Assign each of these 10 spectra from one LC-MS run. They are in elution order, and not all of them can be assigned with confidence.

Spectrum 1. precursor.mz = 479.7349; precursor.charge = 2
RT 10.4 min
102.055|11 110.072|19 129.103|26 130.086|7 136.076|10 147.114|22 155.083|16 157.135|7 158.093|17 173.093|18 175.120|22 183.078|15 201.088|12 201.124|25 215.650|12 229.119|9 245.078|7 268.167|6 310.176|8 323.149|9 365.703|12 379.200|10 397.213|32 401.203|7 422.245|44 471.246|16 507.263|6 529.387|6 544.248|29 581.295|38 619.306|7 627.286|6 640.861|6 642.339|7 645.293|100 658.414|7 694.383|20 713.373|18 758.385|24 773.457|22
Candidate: EAITM[Oxidation]SYK
Confidence: 99%
Mods: oxidation on M5; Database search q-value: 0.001; Order not shown by the fragments: E1-A2
Matched peaks:
a1: 102.06
y1-H2O: 129.10
y1-NH3: 130.09
Y immonium: 136.08
y1: 147.11
a2: 173.09
b2-H2O: 183.08
b2: 201.09
y2: 310.18
y5^2: 323.15
y3-H2O: 379.20
y3: 397.21
y4: 544.25
y5-CH4SO: 581.30
y5-H2O: 627.29
y5: 645.29
y6-CH4SO: 694.38
y6: 758.39

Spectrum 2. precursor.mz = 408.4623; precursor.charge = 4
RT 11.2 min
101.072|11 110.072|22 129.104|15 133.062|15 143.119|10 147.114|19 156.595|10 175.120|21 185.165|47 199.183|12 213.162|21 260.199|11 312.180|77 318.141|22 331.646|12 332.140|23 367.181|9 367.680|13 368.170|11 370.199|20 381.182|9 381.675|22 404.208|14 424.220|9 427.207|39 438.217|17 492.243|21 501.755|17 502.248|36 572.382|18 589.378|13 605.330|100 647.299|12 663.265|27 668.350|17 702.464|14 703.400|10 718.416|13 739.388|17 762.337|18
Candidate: QGGHYHVLAGAIDHR
Confidence: 90%
Mods: none; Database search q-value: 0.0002; Order not shown by the fragments: Q1-L8, G10-I12
Matched peaks:
a1: 101.07
H immonium: 110.07
y2^2: 156.60
y1: 175.12
internal-VL-CO: 185.17
internal-VL: 213.16
y2: 312.18
b6-H2O^2: 331.65
b6-NH3^2: 332.14
y7^2: 370.20
b7-H2O^2: 381.18
b7-NH3^2: 381.68
precursor-NH3^4: 404.21
y3: 427.21
b8-NH3^2: 438.22
b10-H2O^2: 501.76
b10-NH3^2: 502.25
b6-NH3: 663.27
y6: 668.35
y7: 739.39
b7-NH3: 762.34

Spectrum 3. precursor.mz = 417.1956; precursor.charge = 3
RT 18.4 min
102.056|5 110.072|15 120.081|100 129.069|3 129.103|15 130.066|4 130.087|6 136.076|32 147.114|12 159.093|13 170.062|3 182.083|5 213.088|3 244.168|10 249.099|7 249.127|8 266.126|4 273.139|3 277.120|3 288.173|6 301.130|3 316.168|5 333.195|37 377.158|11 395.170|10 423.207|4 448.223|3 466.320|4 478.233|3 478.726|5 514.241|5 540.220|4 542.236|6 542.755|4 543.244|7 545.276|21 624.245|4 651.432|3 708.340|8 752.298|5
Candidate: FEQHYPDWK
Confidence: 99%
Mods: none; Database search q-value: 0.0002; Order not shown by the fragments: F1-E2
Matched peaks:
E immonium: 102.06
H immonium: 110.07
F immonium: 120.08
y1-H2O: 129.10
y1-NH3: 130.09
Y immonium: 136.08
y1: 147.11
W immonium: 159.09
internal-PD: 213.09
a2: 249.13
internal-QH: 266.13
y4^2: 273.14
b2: 277.12
internal-HY: 301.13
y2-NH3: 316.17
y2: 333.20
internal-EQH-H2O: 377.16
internal-EQH: 395.17
y6^2: 423.21
y3: 448.22
y7-H2O^2: 478.23
y7-NH3^2: 478.73
a4: 514.24
b4: 542.24
y8-H2O^2: 542.76
y8-NH3^2: 543.24
y4: 545.28
y5: 708.34

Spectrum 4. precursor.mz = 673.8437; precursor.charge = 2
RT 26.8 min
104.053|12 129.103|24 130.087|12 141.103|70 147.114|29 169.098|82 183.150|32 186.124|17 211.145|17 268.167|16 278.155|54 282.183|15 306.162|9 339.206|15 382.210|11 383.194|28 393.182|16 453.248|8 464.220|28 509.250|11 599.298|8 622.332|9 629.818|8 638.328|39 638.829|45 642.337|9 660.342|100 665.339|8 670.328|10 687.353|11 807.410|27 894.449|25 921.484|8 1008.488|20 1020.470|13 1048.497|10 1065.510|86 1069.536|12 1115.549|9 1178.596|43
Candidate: APLGNSFPVADMK
Confidence: 99%
Mods: none; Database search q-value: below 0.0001; Order not shown by the fragments: P8-V9
Matched peaks:
M immonium: 104.05
y1-H2O: 129.10
y1-NH3: 130.09
a2: 141.10
y1: 147.11
b2: 169.10
internal-PL-CO: 183.15
internal-PL: 211.15
internal-PLG: 268.17
y2: 278.16
b3: 282.18
b4: 339.21
internal-PLGN: 382.21
internal-PVAD: 383.19
y3: 393.18
b5: 453.25
y4: 464.22
y12-NH3^2: 629.82
y12^2: 638.33
y12^2 iso1: 638.83
y6-H2O: 642.34
y6: 660.34
precursor-NH3^2: 665.34
b7-NH3: 670.33
b7: 687.35
y7: 807.41
y8: 894.45
y9: 1008.49
y10: 1065.51
b11: 1069.54
y11: 1178.60

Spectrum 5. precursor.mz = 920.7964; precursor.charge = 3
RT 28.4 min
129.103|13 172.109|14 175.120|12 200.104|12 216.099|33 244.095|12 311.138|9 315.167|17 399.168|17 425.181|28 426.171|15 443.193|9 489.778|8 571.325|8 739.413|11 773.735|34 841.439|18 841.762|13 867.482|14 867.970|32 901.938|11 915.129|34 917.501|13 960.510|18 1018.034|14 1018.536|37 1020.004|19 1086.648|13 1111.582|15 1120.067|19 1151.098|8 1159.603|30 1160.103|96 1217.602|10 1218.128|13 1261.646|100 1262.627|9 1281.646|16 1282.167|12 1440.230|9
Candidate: QAGADPWDSVGDQFTVGDKVEGKVVR
Confidence: 60%
Runners-up: something unlisted [40%]
Matched peaks:
a2: 172.11
y1: 175.12
b2: 200.10
internal-GAD: 244.10
b4-NH3: 311.14
internal-EGK: 315.17
internal-DPW: 399.17
b5-H2O: 425.18
b5-NH3: 426.17
b5: 443.19
y16^2: 867.48
precursor-NH3^3: 915.13
y18^2: 960.51
y19^2: 1018.03
y10: 1086.65
y21-NH3^2: 1151.10
y21^2: 1159.60

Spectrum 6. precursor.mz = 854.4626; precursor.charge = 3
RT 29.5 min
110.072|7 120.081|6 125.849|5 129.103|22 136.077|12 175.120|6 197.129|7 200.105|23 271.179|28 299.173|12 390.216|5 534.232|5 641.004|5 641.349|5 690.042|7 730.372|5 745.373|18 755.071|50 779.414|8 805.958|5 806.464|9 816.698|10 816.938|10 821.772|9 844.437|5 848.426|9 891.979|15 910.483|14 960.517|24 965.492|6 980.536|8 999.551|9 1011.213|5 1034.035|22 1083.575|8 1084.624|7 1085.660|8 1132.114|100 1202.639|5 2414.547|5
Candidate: AAGVPVFHGDASRPDTLLAAGLAQAR
Confidence: 90%
Mods: none; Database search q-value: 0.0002; Order not shown by the fragments: A1-G3, G9-D10, A11-A25
Matched peaks:
H immonium: 110.07
F immonium: 120.08
y1: 175.12
internal-VP: 197.13
b3: 200.11
a4: 271.18
b4: 299.17
b8^2: 390.22
b15-H2O^2: 730.37
b8: 779.41
y16^2: 805.96
y16^2 iso1: 806.46
y18^2: 891.98
y19^2: 960.52
b20-NH3^2: 965.49
y20^2: 1034.04
y21^2: 1083.58
y22^2: 1132.11

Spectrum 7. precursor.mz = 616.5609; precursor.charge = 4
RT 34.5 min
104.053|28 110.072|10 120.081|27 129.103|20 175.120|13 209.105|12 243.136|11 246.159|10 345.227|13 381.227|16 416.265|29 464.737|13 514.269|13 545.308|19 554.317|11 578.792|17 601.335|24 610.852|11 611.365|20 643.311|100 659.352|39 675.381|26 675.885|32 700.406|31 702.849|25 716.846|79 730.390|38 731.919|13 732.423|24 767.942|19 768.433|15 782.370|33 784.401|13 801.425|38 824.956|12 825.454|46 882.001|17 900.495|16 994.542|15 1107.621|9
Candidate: AHHFGHQLVEEFMVAANEAVAR
Confidence: 99%
Mods: none; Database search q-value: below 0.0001; Order not shown by the fragments: A1-H2, H3-L8
Matched peaks:
M immonium: 104.05
H immonium: 110.07
F immonium: 120.08
y1: 175.12
b2: 209.11
y2: 246.16
y3: 345.23
y4: 416.27
b8^2: 464.74
b9^2: 514.27
y5: 545.31
b10^2: 578.79
b11^2: 643.31
y6: 659.35
b12^2: 716.85
y7: 730.39
b13^2: 782.37
y8-NH3: 784.40
y8: 801.43
y9: 900.50
Apparently also in the isolation window: TKQATAVLDALELLDGEKIAPHK, charge 4, m/z 616.10; its peaks: y3 381.23, b6 601.34, b7 700.41, y9 994.54, y10 1107.62

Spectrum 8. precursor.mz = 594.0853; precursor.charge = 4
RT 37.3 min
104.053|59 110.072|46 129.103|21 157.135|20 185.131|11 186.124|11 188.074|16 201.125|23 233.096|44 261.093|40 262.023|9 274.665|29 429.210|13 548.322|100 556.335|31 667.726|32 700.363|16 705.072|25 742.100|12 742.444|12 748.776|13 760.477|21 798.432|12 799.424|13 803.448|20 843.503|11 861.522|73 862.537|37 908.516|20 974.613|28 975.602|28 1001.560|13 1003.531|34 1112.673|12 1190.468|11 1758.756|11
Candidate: MELGKENALYIHLTLVPYLR
Confidence: 90%
Mods: none; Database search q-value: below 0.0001; Order not shown by the fragments: M1-E2, L3-E6, N7-I11, L15-V16, P17-R20
Matched peaks:
M immonium: 104.05
H immonium: 110.07
internal-AL-CO: 157.14
internal-AL: 185.13
internal-GK: 186.12
a2: 233.10
b2: 261.09
y4^2: 274.67
internal-GKEN: 429.21
y4: 548.32
y9^2: 556.34
b12^2: 700.36
y18^3: 705.07
y12-NH3^2: 742.44
y6: 760.48
b14-H2O^2: 798.43
y14^2: 843.50
y7: 861.52
y8: 974.61

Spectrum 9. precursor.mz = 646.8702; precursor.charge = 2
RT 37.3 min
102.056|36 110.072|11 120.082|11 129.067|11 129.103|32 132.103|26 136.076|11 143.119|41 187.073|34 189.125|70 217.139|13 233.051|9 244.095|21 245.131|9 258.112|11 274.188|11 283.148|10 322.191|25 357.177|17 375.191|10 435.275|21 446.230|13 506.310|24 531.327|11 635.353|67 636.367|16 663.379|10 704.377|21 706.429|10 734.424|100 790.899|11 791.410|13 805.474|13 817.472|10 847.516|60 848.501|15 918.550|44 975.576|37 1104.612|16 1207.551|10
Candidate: ALHLAEVLAGEGI
Confidence: 99%
Mods: none; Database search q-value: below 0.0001; Order not shown by the fragments: A1-H3
Matched peaks:
E immonium: 102.06
H immonium: 110.07
internal-AG: 129.07
y1: 132.10
internal-GE: 187.07
y2: 189.13
internal-GEG: 244.10
internal-AGE: 258.11
b3: 322.19
y4-H2O: 357.18
y4: 375.19
b4: 435.28
y5: 446.23
b5: 506.31
b6: 635.35
a7: 706.43
b7: 734.42
b8: 847.52
b9: 918.55
b10: 975.58
b11: 1104.61

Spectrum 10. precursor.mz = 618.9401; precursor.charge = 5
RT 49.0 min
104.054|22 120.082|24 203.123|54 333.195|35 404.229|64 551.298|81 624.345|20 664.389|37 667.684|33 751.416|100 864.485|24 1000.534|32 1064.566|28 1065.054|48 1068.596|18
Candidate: MVELLKQPQYKPMNVAEQVISLFAGTR
Confidence: 90%
Mods: none; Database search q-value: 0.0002; Order not shown by the fragments: M1-A16, G25-R27
Matched peaks:
M immonium: 104.05
F immonium: 120.08
a2: 203.12
y3: 333.20
y4: 404.23
y5: 551.30
b16^3: 624.35
y6: 664.39
y7: 751.42
y8: 864.49
b17^2: 1000.53
b18^2: 1064.57

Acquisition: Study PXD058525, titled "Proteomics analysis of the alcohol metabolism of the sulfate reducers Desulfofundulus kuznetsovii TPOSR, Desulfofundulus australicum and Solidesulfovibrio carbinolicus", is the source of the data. Recorded for this sample: material: cells; genotype: wild type; treatment: electron donor: ethanol; dose: 20 mM; medium: sulfate basal medium with cobalt and vitamin B12; time: mid-exponential phase. The proteins underwent trypsin digestion. Instrument: Orbitrap Exploris 480; fragmentation: HCD.